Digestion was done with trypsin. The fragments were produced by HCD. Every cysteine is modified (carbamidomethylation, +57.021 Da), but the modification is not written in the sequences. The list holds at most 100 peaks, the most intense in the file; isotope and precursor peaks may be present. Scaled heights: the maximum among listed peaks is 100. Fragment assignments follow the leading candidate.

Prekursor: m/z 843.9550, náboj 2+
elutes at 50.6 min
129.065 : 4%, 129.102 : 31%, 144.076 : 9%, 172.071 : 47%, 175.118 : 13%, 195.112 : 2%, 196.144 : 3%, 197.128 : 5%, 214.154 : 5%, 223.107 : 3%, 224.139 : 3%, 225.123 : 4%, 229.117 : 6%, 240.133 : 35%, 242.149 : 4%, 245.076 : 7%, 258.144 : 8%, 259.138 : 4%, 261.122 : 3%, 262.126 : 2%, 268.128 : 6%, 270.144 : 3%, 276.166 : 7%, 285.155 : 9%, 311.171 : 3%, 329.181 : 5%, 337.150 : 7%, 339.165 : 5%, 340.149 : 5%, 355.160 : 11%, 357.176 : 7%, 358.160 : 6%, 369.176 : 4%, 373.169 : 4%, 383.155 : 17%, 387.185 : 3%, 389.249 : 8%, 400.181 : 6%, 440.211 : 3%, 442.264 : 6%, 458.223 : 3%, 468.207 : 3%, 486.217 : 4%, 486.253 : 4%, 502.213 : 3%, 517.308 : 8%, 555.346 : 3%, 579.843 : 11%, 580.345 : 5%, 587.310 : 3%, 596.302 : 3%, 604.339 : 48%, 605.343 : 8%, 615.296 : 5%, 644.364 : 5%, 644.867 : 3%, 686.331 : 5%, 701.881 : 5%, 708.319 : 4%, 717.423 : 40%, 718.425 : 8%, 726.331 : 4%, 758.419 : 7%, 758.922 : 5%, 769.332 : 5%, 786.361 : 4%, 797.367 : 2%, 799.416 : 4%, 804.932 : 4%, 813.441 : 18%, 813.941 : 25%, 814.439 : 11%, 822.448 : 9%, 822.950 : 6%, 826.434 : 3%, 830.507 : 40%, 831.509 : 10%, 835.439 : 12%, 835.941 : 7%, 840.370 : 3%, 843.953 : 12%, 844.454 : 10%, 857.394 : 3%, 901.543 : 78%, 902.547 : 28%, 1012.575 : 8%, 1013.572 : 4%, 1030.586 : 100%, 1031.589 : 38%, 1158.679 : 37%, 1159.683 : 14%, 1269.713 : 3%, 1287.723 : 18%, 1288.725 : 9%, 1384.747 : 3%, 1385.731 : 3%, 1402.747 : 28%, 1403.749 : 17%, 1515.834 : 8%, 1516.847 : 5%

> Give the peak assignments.
1030.586: y9; 901.543: y8; 604.339: y5; 172.071: b1; 717.423: y6; 830.507: y7; 1031.589: y9 isotope; 1158.679: y10; 240.133: internal EK-H2O; 1402.747: y12; 902.547: y8 isotope; 1287.723: y11; 1403.749: y12 isotope; 383.155: b3-NH3; 1159.683: y10 isotope; 175.118: y1; 843.953: p++; 835.439: p-NH3++; 579.843: y10++; 355.160: internal DEK-H2O; 831.509: y7 isotope; 844.454: p++ isotope; 285.155: b2; 1288.725: y11 isotope; 144.076: a1; 1515.834: y13; 718.425: y6 isotope; 258.144: internal EK; 605.343: y5 isotope; 517.308: y4; 1012.575: y9-H2O; 389.249: y3; 276.166: y2; 245.076: internal DE; 758.419: y13++; 835.941: p-NH3++ isotope; 442.264: internal KEAL; 229.117: internal LD; 400.181: b3; 358.160: internal LDE; 268.128: b2-NH3; 214.154: internal QL-CO; 758.922: y13++ isotope; 580.345: y10++ isotope; 1516.847: y13 isotope; 329.181: internal KEA; 340.149: internal LDE-H2O; 644.364: y11++; 769.332: b6-NH3; 701.881: y12++; 1013.572: y9-H2O isotope; 786.361: b6; 259.138: y2-NH3; 242.149: internal QL; 369.176: internal EKE-H2O; 486.253: internal LDEK; 373.169: internal DEK; 840.370: b7-NH3; 857.394: b7; 644.867: y11++ isotope; 502.213: internal DEKE; 458.223: internal EKEA; 311.171: internal KEA-H2O; 1269.713: y11-H2O; 387.185: internal EKE; 1384.747: y12-H2O; 587.310: y5-NH3; 1385.731: y12-NH3

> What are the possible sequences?
- [+43.0058]-QLDEKEALISQLTR (confidence 99%)

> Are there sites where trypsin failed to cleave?
1 in total, after K5.

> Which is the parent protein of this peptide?
Myosin-7 (MYH7, P12883), residues 1290 to 1303.

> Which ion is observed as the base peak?
m/z 1030.586, ion y9, the last 9 residues (EALISQLTR), charge 1+.